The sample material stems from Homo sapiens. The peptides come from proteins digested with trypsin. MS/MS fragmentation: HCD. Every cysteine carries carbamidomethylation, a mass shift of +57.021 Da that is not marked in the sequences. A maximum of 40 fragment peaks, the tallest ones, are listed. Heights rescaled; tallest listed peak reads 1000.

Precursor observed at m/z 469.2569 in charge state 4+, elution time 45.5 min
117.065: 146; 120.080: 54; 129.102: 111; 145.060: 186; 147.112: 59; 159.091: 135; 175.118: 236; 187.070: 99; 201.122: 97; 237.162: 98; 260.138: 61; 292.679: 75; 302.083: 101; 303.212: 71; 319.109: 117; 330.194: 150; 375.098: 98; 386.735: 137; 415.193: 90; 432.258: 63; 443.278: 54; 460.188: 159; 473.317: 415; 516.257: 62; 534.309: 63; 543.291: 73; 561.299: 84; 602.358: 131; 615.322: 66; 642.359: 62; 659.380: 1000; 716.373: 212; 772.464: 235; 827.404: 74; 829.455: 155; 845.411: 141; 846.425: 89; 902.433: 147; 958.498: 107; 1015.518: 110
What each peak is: 117.065: a2; 145.060: b2; 175.118: y1; 187.070: int(GE); 201.122: int(TV); 237.162: y4++; 292.679: y5-H2O++; 303.212: y2; 330.194: y6++; 386.735: y7++; 443.278: y8++; 473.317: y4; 516.257: int(RLMD); 534.309: y14+++; 602.358: y5; 642.359: y6-NH3; 659.380: y6; 772.464: y7
Matches:
1. SGETVRLMDLLGEGLKR (prob. 0.99)
PTMs: none; Precursor error: -5.7 ppm; Explained intensity: 59%; Organism: Homo sapiens; Observed mass: 1872.998 Da; Residues whose order the peaks leave open: S1-G2, T4-D9, G14-L15